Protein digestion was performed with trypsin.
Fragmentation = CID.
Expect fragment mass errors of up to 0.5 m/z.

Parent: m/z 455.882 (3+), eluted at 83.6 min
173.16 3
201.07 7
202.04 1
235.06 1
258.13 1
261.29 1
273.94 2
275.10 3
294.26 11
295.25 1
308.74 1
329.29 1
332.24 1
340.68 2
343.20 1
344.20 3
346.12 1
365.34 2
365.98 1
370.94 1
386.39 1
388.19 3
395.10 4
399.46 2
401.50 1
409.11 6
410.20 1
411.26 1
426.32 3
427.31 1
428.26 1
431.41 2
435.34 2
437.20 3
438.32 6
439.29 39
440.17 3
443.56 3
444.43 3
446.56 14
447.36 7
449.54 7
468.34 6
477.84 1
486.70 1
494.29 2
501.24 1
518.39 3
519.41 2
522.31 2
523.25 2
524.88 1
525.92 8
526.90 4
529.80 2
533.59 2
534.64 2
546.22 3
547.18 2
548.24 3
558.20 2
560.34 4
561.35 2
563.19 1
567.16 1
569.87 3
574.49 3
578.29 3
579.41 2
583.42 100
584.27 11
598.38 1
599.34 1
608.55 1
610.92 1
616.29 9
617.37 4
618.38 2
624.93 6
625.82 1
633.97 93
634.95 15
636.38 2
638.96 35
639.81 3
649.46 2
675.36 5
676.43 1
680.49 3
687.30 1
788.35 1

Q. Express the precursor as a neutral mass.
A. M = (m/z − 1.00728) × 3 = 1364.624 Da.

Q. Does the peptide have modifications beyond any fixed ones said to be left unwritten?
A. No, there is none to report.

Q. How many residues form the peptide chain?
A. Residues: 11.

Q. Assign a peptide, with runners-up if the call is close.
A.
* VTDDFLEFHDK [high]

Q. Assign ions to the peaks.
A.
m/z 583.42: y9++
m/z 633.97: y10++
m/z 525.92: y8++
m/z 201.07: b2
m/z 468.34: y7++
m/z 675.36: y5
m/z 173.16: a2
m/z 546.22: y4
m/z 578.29: b5
m/z 676.43: y5 M+1

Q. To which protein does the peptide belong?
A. pyruvate carboxylase (CGI_10017251, K1QHI5), residues 1210 to 1220; it is shared, with other genes numbering 2.

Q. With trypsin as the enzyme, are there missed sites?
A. It has none.

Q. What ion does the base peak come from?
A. The identity of the m/z 583.42 peak is y9++: the last 9 residues (DDFLEFHDK), charge 2+.

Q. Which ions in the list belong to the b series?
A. b2 and b5.